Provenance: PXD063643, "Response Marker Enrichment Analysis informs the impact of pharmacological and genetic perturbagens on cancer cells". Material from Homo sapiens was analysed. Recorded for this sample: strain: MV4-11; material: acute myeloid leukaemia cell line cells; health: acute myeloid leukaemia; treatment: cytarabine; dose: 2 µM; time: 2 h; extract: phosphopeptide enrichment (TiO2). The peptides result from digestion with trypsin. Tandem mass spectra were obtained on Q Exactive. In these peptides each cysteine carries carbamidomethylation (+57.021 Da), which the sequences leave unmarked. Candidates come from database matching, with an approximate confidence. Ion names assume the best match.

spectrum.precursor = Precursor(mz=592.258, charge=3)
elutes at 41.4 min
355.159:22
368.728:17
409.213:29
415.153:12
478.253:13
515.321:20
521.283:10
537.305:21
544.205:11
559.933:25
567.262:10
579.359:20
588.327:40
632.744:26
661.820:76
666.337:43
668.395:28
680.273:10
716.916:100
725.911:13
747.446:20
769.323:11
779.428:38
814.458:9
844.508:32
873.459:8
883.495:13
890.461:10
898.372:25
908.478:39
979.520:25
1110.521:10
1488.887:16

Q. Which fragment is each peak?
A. 355.159: b3-H3PO4; 409.213: y3; 537.305: y4; 661.820: y11^2; 666.337: y5; 769.323: b7-H3PO4; 779.428: y6; 890.461: y7-H2O; 898.372: b8-H3PO4; 908.478: y7; 979.520: y8

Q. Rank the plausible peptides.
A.
1. [Acetyl]-S[Phospho]DKPDMAEIEKFDK (confidence 0.99)

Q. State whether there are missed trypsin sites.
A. 1 altogether: after K11.